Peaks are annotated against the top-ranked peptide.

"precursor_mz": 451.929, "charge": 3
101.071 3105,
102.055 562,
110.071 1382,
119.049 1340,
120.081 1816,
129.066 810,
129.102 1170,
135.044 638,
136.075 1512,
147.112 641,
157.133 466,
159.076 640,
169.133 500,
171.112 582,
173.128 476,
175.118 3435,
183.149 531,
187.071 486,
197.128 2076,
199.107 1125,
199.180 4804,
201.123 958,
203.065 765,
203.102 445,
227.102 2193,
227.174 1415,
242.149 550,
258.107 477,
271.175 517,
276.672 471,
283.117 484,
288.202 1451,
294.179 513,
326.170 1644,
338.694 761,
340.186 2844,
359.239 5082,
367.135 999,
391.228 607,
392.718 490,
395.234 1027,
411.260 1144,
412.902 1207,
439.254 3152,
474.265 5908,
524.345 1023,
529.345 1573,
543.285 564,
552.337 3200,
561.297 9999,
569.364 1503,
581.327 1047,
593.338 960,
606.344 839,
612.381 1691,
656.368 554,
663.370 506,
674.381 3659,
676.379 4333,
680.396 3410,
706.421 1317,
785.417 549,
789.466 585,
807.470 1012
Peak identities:
175.118,y1
288.202,y2
359.239,y3
474.265,y4
561.297,y5
674.381,y6
197.128,b2
326.170,b3
439.254,b4
552.337,b5
680.396,b6
271.175,y2-17
543.285,y5-18
656.368,y6-18
785.417,y7-17
392.718,y7-18(2+)
663.370,b6-17
169.133,a2
411.260,a4
524.345,a5
159.076,int DA-28
173.128,int LS-28
187.071,int DA
199.107,int PE-28
199.180,int IL-28
201.123,int LS
203.065,int SD
227.102,int PE
227.174,int IL
242.149,int LQ
340.186,int PEI
581.327,int PEILQ
101.071,immonium Q
102.055,immonium E
Likeliest peptide: VPEILQLSDALR - 0.99
PTMs: none
Molecular formula: C60H104N16O19
Monoisotopic mass: 1352.7664 Da
Intensity explained: 69%
Bonds covered: 10 of 11
Protein: Cysteine--tRNA ligase, cytoplasmic (CARS1, P49589)
Residues: 607-618
Organism: Homo sapiens

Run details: Sample organism: Homo sapiens. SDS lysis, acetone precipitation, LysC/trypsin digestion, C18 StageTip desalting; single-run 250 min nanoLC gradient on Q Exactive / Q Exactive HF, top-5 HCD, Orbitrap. Conditions of this sample: material: primary fallopian tube epithelial cells. Digestion protease: trypsin. Fragmentation mode: HCD.